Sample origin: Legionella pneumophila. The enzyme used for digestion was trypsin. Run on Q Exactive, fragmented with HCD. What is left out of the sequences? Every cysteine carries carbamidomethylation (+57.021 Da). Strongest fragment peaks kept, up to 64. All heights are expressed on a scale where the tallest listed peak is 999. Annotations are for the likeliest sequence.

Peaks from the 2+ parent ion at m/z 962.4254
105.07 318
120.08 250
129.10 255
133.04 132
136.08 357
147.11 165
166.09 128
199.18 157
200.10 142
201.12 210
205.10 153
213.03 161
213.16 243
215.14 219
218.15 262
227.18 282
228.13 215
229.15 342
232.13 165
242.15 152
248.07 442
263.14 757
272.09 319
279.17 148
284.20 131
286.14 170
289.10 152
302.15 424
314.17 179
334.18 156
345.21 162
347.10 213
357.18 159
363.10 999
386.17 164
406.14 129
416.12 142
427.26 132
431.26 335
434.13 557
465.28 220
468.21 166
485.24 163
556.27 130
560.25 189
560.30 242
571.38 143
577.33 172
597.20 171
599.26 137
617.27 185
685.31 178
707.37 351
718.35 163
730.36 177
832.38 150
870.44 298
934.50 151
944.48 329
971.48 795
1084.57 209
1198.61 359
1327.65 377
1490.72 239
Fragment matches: 147.11 y1, 218.15 y2, 431.26 y4, 560.30 y5, 707.37 y6, 870.44 y7, 971.48 y8, 1084.57 y9, 1198.61 y10, 1327.65 y11, 1490.72 y12, 248.07 b2, 363.10 b3, 434.13 b4, 597.20 b5, 129.10 y1-H2O, 201.12 y2-NH3, 416.12 b4-H2O, 406.14 a4, 215.14 IT internal, 228.13 NI internal, 347.10 CDA internal, 357.18 ENI internal, 120.08 imm(F), 133.04 imm(C(cam)), 136.08 imm(Y)
Possible identities:
  SCDAYENITYFENVAK - very likely
  SCDAYENLTYFENVAK - long shot
I/L variants: identical fragment masses.
Modified residues: only the fixed ones; Formula: C84H122N20O30S; Calculated monoisotopic mass: 1922.8356 Da; Precursor error: +0.3 ppm; Cleavages seen: 13 of 15; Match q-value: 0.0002; Precursor neutral mass: 1922.836 Da; Specificity: one end was not made by the enzyme